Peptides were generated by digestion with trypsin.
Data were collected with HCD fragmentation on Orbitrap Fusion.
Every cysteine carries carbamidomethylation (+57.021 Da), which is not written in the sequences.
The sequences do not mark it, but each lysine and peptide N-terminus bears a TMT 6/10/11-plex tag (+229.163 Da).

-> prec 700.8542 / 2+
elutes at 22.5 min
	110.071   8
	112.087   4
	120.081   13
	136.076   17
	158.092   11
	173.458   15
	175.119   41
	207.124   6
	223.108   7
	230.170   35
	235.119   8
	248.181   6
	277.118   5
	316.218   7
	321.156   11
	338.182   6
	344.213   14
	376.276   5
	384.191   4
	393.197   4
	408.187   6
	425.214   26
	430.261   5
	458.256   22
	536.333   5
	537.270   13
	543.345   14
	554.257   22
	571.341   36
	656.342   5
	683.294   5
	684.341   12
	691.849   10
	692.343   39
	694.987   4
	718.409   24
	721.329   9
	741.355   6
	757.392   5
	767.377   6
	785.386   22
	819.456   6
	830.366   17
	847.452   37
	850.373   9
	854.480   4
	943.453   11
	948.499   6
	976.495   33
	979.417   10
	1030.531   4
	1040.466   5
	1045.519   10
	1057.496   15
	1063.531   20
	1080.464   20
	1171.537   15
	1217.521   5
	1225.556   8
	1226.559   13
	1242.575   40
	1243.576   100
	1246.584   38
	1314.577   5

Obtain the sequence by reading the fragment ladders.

Precursor m/z 700.8542, charge 2+, neutral mass 1399.694 Da.

Stepping through the y ions from the C-terminus, beginning from water plus a proton (19.018):
y1 175.119: +156.101 = R
y2 338.182: +163.063 = Y
y3 425.214: +87.032 = S
y4 554.257: +129.043 = E
y5 683.294: +129.037 = E
y6 830.366: +147.072 = F
y7 943.453: +113.087 = L/I
y8 1057.496: +114.043 = N
From the final y ion to the whole peptide (MH+): 343.21 = N with the terminal +229.16

Reading from the N-terminal end, the b series starts at a proton (1.007):
b1 344.213: +343.206 = N with the terminal +229.16
b2 458.256: +114.043 = N
b3 571.341: +113.085 = L/I
b4 718.409: +147.068 = F
b5 847.452: +129.043 = E
b6 976.495: +129.043 = E
b7 1063.531: +87.036 = S
The gap from the last b ion to the whole peptide (MH+, less water) is 319.16, which corresponds to a gap consistent with R + Y

So the match is NNIFEESYR, and its mass works out to 1399.693 Da. The ladders do not distinguish L from I.

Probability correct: 99%
Fragment assignments: 112.087: immonium R-NH3, 120.081: immonium F, 136.076: immonium Y, 158.092: y1-NH3, 175.119: y1, 230.170: whole tag, 277.118: internal FE, 316.218: a1, 321.156: y2-NH3, 338.182: y2, 344.213: b1, 408.187: y3-NH3, 425.214: y3, 430.261: a2, 458.256: b2, 543.345: a3, 554.257: y4, 571.341: b3, 683.294: y5, 691.849: parent-H2O²⁺, 692.343: parent-NH3²⁺, 718.409: b4, 819.456: a5, 830.366: y6, 847.452: b5, 943.453: y7, 948.499: a6, 976.495: b6, 1040.466: y8-NH3, 1045.519: b7-H2O, 1057.496: y8, 1063.531: b7
Likely also present: FCFTPHTEEGCLSER (3+, m/z 700.32): 537.270: b2, 684.341: b3, 721.329: y6, 785.386: b4, 850.373: y7, 979.417: y8, 1080.464: y9, 1217.521: y10, 1314.577: y11